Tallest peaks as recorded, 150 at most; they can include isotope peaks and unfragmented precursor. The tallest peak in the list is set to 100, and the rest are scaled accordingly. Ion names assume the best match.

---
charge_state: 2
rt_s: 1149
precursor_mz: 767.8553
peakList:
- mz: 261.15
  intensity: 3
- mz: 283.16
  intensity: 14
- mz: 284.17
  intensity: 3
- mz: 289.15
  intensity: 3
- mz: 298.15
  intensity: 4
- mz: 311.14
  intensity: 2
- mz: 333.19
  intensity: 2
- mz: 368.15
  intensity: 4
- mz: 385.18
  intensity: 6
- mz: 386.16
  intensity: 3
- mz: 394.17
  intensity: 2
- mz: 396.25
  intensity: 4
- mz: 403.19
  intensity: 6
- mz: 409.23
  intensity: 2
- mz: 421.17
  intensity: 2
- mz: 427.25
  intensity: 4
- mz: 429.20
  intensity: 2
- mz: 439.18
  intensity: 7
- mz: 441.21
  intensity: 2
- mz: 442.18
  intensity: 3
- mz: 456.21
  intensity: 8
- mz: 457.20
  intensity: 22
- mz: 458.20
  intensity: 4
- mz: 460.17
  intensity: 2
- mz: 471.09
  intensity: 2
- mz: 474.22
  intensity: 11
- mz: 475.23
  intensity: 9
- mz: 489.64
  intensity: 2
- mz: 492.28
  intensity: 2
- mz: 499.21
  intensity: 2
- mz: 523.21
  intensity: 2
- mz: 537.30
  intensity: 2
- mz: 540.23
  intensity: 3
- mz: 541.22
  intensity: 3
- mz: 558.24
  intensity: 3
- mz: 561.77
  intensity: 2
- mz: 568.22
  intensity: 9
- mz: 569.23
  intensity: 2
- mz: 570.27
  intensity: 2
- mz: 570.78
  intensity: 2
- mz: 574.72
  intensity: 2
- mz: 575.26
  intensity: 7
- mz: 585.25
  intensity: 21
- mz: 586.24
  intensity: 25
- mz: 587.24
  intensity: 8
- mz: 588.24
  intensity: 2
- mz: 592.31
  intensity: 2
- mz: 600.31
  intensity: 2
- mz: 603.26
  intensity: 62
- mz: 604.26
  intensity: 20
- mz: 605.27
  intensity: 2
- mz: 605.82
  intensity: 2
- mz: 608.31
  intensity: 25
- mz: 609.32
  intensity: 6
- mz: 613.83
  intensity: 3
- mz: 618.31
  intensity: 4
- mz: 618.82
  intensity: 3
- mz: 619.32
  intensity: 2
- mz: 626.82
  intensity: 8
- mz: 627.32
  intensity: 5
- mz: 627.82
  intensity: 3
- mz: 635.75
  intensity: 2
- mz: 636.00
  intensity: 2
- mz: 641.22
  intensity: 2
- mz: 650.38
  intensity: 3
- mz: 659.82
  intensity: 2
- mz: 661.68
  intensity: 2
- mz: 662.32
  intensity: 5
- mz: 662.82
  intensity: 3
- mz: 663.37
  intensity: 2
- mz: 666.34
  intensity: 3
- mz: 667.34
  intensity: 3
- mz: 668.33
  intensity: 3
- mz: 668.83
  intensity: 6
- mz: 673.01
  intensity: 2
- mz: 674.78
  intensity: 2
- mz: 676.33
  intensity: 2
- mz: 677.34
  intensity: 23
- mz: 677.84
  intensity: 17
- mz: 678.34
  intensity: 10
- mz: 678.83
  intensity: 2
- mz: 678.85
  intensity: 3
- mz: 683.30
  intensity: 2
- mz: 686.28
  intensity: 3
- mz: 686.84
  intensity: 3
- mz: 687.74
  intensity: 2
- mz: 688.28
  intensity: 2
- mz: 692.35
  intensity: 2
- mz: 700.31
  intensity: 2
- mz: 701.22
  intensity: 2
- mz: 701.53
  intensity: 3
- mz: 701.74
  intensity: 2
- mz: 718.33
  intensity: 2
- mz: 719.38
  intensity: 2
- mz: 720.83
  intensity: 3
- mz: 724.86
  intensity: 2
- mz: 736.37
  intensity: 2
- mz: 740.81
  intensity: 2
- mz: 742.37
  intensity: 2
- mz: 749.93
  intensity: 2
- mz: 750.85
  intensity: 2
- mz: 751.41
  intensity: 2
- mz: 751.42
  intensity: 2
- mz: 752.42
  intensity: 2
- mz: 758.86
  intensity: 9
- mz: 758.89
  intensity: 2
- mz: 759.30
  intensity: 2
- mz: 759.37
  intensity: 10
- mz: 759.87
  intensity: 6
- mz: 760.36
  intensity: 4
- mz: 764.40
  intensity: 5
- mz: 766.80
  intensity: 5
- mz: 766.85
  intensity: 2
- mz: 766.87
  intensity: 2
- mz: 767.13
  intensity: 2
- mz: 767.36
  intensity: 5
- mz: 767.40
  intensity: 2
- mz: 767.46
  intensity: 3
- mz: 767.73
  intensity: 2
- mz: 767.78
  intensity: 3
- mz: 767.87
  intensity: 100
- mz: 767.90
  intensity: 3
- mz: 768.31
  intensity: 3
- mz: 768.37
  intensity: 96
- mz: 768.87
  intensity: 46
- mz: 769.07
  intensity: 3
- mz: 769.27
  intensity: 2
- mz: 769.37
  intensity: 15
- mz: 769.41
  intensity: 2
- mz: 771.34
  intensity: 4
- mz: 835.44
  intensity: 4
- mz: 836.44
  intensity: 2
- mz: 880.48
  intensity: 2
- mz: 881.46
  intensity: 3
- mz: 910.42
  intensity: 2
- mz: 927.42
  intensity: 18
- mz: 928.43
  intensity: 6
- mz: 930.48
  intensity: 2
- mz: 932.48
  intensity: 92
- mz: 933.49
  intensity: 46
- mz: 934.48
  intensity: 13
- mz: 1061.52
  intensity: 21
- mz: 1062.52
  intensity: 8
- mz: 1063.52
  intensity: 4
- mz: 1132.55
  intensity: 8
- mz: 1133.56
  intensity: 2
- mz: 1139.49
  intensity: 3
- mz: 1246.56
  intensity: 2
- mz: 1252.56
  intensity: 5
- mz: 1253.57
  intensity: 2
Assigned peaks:
* 283.16 = y2 +TY
* 396.25 = y3 +I
* 608.31 = y5 +PD
* 764.40 = y6 +R
* 835.44 = y7 +A
* 932.48 = y8 +P
* 1061.52 = y9 +E
* 1132.55 = y10 +A
* 1246.56 = y11 +N
* 289.15 = b4
* 403.19 = b5 +N
* 474.22 = b6 +A
* 603.26 = b7 +E
* 700.31 = b8 +P
* 771.34 = b9 +A
* 927.42 = b10 +R
* 1139.49 = b12 +PD
* 1252.56 = b13 +I
* 626.82 = b13(2+)
* 677.34 = b14(2+) +T
* 385.18 = b5-18
* 456.21 = b6-18
* 457.20 = b6-17
* 585.25 = b7-18
* 586.24 = b7-17
* 910.42 = b10-17
* 261.15 = a4
* 758.86 = precursor-18(2+)
* 458.20 = b6-17 iso1
* 587.24 = b7-17 iso1
* 604.26 = b7 iso1
* 609.32 = y5 iso1
* 836.44 = y7 iso1
* 928.43 = b10 iso1
* 933.49 = y8 iso1
* 1062.52 = y9 iso1
* 1133.56 = y10 iso1
* 1253.57 = b13 iso1
Likeliest peptide: SGGSNAEPARPDITY (confidence 99%)
PTMs: none; Calculated monoisotopic mass: 1533.7059 Da; Bond coverage: 10 of 14; Species: Homo sapiens; Neutral mass: 1533.696 Da

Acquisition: The sample material stems from Homo sapiens. Sample details: material: neural retina; clinical group: healthy (no visual impairment). The proteins were cleaved with chymotrypsin. The experiment used timsTOF Pro 2 as its mass spectrometer. Fragment m/z values are accurate only to about 0.5.